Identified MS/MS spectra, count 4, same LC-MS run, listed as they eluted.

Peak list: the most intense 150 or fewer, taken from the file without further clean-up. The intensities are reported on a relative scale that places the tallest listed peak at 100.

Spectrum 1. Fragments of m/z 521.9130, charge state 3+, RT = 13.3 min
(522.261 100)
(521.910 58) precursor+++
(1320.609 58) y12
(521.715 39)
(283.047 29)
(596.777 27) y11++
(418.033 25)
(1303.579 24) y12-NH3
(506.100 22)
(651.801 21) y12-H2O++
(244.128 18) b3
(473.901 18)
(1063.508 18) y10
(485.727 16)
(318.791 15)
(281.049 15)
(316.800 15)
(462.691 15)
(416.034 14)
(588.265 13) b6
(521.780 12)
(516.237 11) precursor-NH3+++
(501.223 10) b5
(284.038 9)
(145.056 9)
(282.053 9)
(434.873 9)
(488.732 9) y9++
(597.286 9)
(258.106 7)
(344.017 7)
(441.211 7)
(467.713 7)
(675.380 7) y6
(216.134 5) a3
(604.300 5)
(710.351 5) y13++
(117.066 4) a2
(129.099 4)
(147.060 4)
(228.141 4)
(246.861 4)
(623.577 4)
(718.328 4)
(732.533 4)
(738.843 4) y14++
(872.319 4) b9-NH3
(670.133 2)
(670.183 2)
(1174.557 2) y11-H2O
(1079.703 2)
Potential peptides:
1. SGVQESGDESEGVKR, very high
Bond coverage: 7 of 14; Protein: Rho GDP-dissociation inhibitor like (CEY00_Acc13603, A0A2R6QWG6)

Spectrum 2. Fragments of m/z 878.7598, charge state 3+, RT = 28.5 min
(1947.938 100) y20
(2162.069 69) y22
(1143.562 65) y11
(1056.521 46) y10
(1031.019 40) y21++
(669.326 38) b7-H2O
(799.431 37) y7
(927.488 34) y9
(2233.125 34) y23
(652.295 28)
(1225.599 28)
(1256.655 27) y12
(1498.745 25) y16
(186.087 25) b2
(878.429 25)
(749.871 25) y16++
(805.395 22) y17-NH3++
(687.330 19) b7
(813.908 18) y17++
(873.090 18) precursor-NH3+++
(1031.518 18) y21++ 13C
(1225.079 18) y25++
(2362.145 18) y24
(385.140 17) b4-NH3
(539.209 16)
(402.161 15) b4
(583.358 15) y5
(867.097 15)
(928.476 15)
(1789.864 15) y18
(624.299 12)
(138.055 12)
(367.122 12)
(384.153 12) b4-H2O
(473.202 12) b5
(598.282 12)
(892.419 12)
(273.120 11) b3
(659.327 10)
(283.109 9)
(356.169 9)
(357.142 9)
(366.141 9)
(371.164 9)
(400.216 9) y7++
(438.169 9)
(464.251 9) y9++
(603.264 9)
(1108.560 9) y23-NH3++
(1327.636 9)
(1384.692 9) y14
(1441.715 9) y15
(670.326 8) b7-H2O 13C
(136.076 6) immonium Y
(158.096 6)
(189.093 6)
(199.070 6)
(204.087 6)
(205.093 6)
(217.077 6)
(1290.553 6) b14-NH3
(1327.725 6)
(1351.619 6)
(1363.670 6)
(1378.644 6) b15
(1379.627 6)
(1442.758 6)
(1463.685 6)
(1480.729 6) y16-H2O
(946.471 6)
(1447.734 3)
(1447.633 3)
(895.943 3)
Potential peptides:
1. ANSEATLGTYQGGGALSEGASESLHVK, very high
Bond coverage: 17 of 26; Protein: Fructose-bisphosphate aldolase (CEY00_Acc13454, A0A2R6QW32)

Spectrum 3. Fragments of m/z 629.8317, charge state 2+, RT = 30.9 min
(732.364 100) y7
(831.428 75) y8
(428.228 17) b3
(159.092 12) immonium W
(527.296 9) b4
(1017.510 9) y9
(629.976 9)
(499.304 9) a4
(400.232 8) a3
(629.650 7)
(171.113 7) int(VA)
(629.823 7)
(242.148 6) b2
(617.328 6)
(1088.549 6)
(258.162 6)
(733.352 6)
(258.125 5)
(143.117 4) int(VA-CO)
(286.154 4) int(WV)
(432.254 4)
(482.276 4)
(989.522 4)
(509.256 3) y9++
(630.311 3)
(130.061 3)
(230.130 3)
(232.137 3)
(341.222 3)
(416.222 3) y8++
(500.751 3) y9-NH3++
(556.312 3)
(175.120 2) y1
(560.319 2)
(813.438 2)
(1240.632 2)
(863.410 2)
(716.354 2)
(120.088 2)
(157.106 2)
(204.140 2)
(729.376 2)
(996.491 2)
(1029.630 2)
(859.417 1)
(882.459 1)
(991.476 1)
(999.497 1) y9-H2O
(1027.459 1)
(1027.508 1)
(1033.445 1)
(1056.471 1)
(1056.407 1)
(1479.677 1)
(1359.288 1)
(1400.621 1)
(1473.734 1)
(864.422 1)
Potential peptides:
1. QLWVANLGDSR, high
Bond coverage: 4 of 10; Protein: protein-serine/threonine phosphatase (CEY00_Acc06776, A0A2R6RGQ6)

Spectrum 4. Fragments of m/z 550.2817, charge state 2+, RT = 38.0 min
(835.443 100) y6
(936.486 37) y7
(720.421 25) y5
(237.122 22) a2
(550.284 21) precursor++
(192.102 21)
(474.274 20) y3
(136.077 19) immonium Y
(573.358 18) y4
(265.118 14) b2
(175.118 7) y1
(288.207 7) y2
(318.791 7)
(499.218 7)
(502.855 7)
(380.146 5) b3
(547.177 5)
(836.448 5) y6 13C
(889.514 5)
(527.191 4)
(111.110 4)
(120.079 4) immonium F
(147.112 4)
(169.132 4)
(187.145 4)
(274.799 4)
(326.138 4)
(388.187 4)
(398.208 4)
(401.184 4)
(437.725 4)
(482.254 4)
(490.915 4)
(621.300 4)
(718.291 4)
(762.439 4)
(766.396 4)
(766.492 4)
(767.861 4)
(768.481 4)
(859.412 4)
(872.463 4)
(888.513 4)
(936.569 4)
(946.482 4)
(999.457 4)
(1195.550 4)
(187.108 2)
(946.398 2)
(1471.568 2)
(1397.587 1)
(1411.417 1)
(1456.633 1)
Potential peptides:
1. YTDFVWLR, very high
Bond coverage: 7 of 7

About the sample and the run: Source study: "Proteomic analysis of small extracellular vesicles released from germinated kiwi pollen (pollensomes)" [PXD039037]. Sample: Actinidia chinensis. Extracellular vesicles (pollensomes) were isolated from the medium of kiwi pollen germinated in vitro and profiled by proteomics. The aim was to characterise the vesicle proteome and its markers such as ALIX homolog. EVs pelleted by ultracentrifugation (100000 g) from germination medium, lysed in RIPA, S-trap trypsin digestion, RP-HPLC (C18 microflow) on TripleTOF 6600+, data-dependent acquisition (Top 30). Recorded for this sample: material: extracellular vesicles from pollen; treatment: germinated pollen; medium: germination medium (10% sucrose, boric acid, calcium nitrate). Proteolysis was carried out with trypsin. Note that the instrument was TripleTOF 6600.